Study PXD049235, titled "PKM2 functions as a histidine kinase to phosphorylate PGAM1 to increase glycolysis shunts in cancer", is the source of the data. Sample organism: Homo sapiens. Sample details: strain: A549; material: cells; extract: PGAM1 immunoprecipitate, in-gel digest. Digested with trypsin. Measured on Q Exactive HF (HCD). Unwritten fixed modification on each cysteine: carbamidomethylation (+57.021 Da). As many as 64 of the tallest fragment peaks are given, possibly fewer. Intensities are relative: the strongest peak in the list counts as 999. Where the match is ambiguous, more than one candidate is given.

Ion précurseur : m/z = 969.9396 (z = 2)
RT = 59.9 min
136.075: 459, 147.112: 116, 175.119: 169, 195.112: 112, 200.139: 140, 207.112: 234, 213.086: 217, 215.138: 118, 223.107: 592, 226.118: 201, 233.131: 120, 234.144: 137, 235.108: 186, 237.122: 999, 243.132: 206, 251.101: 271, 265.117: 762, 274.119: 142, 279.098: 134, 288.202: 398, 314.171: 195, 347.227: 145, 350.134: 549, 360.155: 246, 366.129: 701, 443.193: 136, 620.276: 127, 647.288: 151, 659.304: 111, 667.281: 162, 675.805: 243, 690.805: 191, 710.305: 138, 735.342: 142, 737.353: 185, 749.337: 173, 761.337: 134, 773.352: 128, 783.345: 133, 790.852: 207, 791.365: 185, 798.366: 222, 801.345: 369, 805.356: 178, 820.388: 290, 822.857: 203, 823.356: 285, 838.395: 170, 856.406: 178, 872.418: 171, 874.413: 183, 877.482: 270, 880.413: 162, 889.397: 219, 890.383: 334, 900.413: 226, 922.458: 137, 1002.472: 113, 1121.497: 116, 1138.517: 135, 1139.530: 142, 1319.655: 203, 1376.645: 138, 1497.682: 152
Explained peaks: 237.122 = a(2)+; 265.117 = b(2)+; 136.075 = Y immonium; 801.345 = b(7)+; 823.356 = b(14)++ 13C; 360.155 = internal PDF; 675.805 = b(12)++; 900.413 = b(8)+; 822.857 = b(14)++; 749.337 = b(13)++; 872.418 = a(8)+; 667.281 = b(12)-NH3++; 1497.682 = b(13)+; 1139.530 = b(10)+ 13C; 1138.517 = b(10)+; 783.345 = b(7)-H2O+; 773.352 = a(7)+; 620.276 = internal PDFM(ox)L; 1121.497 = b(10)-NH3+
Rank 1: TYLNGDHVTHPDFM(ox)LY
How sure: tentative, 50%
Close rivals: anything else (tentative, 50%)
Observed mass: 1937.865 Da